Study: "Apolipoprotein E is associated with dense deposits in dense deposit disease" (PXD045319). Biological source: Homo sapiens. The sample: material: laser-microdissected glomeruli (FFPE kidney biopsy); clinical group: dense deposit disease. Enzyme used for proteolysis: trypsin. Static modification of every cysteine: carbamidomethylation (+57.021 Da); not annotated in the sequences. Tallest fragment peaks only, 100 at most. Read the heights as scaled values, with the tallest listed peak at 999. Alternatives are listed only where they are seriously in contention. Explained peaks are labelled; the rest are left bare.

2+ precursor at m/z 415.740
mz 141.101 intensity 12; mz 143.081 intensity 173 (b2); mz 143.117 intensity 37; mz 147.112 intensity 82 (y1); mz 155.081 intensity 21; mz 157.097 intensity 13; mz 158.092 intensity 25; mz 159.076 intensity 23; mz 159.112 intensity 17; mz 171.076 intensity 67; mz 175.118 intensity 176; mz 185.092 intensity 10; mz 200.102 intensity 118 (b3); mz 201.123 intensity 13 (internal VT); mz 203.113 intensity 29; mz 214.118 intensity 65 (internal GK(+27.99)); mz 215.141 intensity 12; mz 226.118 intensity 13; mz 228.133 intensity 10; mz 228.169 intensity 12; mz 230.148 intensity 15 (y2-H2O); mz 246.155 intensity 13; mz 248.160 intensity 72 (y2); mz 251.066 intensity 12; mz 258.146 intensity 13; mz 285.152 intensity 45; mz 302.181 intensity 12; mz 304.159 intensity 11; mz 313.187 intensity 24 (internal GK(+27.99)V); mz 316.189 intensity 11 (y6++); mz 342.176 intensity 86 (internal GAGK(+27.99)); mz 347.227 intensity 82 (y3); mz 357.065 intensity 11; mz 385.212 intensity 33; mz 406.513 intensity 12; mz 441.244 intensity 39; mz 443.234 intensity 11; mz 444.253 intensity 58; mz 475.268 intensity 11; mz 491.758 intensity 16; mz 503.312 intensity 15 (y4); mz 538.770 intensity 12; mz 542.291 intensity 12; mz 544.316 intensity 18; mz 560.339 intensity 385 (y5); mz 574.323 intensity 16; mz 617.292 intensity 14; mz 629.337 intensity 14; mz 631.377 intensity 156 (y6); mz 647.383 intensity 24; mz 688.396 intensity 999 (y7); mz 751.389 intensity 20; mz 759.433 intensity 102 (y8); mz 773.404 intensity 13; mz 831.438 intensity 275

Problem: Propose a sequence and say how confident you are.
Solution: AAGAGK(+27.99)VTK, probable

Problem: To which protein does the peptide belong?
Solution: Elongation factor 1-alpha 1 (EEF1A1, P68104), residues 445 to 453 (not unique: other genes encoding it, 1).

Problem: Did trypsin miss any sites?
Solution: No.

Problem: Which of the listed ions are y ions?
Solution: y1, y2, y3, y4, y5, y6, y7 and y8.